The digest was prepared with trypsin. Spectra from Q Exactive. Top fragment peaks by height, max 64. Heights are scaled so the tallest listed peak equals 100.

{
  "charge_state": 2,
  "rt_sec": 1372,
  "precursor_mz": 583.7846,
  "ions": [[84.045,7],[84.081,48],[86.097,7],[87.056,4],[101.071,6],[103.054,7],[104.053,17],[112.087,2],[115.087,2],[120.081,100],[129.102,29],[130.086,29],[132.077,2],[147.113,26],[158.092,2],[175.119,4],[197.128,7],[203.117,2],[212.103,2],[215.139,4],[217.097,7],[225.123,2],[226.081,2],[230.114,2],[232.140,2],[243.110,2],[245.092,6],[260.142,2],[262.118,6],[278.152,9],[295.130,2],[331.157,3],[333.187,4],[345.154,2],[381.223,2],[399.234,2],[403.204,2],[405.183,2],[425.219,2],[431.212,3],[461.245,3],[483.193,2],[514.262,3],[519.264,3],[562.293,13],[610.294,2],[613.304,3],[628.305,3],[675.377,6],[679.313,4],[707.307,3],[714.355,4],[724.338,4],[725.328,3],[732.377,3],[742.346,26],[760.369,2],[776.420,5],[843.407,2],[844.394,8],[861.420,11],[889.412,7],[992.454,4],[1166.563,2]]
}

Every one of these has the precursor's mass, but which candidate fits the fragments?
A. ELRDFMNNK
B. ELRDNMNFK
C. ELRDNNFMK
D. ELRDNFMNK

ELRDNNFMK (C).

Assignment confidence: confident, 99%
Assigned peaks:
imm. F 120.08
imm. K-NH3 84.08
y1-H2O 129.10
y1-NH3 130.09
b6 742.35
y1 147.11
imm. M 104.05
a7 861.42
y2 278.15
imm. L/I 86.10
imm. E-H2O 84.05
b7 889.41
int NF 262.12
imm. N 87.06
b6-H2O 724.34
a2 215.14
a6 714.36
b6-NH3 725.33
y8^2+ 519.26
b4 514.26
b5 628.31
b3-H2O 381.22
parent 1166.56
b2-H2O 225.12
y3 425.22
y2-H2O 260.14
imm. R-NH3 112.09
b5-H2O 610.29
b3 399.23